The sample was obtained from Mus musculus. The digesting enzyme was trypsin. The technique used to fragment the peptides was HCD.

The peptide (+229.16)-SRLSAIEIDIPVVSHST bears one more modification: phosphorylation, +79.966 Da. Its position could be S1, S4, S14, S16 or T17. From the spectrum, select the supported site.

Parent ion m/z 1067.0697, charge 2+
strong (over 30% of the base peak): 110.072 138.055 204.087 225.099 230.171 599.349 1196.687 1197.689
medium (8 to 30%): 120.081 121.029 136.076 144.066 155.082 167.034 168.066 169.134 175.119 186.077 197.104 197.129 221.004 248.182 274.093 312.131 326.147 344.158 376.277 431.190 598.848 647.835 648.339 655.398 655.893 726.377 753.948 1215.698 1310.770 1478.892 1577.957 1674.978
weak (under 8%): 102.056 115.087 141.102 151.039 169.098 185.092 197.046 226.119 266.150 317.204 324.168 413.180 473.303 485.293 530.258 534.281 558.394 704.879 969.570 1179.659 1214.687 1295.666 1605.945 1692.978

The modification is located at S4, i.e. (+229.16)-SRLS(+79.97)AIEIDIPVVSHST. The observation of b1 at 317.204 and b2 at 473.303 is consistent with S4 and inconsistent with S1. y4 at 431.190, b9²⁺ at 647.835 and y7 at 726.377 can be matched with the modification on S4, but not with it on S14. The site that agrees with y3 at 344.158, y4 at 431.190 and b9²⁺ at 647.835 is S4 and not S16.

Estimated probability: 95%
Matched peaks: 102.056 is y1-H2O | 110.072 is imm H | 230.171 is intact tag | 312.131 is internal-SHS | 317.204 is b1 | 324.168 is internal-VSH | 326.147 is y3-H2O | 344.158 is y3 | 413.180 is y4-H2O | 431.190 is y4 | 473.303 is b2 | 530.258 is y5 | 558.394 is a3 | 598.848 is b9-H3PO4²⁺ | 599.349 is b9-H3PO4²⁺ iso1 | 647.835 is b9²⁺ | 726.377 is y7 | 1196.687 is b9-H3PO4 | 1197.689 is b9-H3PO4 iso1